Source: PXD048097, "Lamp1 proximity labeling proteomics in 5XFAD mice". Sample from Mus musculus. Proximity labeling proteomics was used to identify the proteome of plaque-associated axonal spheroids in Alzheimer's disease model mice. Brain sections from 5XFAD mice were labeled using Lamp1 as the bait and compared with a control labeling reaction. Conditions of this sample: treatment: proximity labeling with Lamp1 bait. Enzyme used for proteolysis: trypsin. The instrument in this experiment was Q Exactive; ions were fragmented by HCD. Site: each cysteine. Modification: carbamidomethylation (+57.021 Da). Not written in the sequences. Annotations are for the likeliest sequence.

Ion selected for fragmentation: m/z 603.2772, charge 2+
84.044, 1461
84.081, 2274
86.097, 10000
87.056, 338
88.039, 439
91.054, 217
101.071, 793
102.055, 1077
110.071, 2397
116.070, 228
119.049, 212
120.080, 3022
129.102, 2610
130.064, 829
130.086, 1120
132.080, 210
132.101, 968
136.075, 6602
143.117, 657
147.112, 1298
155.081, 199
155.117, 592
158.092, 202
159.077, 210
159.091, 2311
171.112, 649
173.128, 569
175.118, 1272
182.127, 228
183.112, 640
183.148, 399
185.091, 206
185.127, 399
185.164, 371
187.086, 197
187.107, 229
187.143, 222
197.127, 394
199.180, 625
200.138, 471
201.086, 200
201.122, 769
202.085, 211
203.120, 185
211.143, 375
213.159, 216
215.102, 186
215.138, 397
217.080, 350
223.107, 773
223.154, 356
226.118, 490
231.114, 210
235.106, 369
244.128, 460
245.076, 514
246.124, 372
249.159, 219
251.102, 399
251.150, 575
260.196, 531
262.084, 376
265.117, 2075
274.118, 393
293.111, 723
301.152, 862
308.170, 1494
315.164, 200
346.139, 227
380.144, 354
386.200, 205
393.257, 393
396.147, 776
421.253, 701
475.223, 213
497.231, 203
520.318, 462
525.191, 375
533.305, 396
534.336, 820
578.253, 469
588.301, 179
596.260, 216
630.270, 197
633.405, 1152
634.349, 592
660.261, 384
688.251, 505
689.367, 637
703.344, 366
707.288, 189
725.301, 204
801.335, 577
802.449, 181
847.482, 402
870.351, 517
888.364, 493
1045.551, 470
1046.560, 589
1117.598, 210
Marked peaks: 84.04 = immonium E-H2O, 86.10 = immonium L/I, 102.06 = immonium E, 110.07 = immonium H, 132.10 = y1+, 136.08 = immonium Y, 159.09 = immonium W, 265.12 = a2+, 293.11 = b2+, 396.15 = internal EEH, 525.19 = internal EEEH, 660.26 = a5+, 688.25 = b5+, 801.34 = b6+, 870.35 = b7-H2O+, 888.36 = b7+
Ranking:
- YEEEHLSWL [firm]
PTMs: none; Theoretical neutral mass: 1204.5401 Da; Backbone bonds with an ion: 5 of 8; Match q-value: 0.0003; Protein: Vacuolar protein sorting-associated protein 18 homolog (Vps18, Q8R307); Location: 965-973; Taxon: Mus musculus
Probable second peptide in the scan: LGHILVVDEADKAPTNVTCILK (4+), giving 147.11 = y1+, 171.11 = b2+, 260.20 = y2+, 308.17 = b3+, 421.25 = b4+, 533.31 = y4+, 534.34 = b5+, 633.41 = b6+, 634.35 = y5+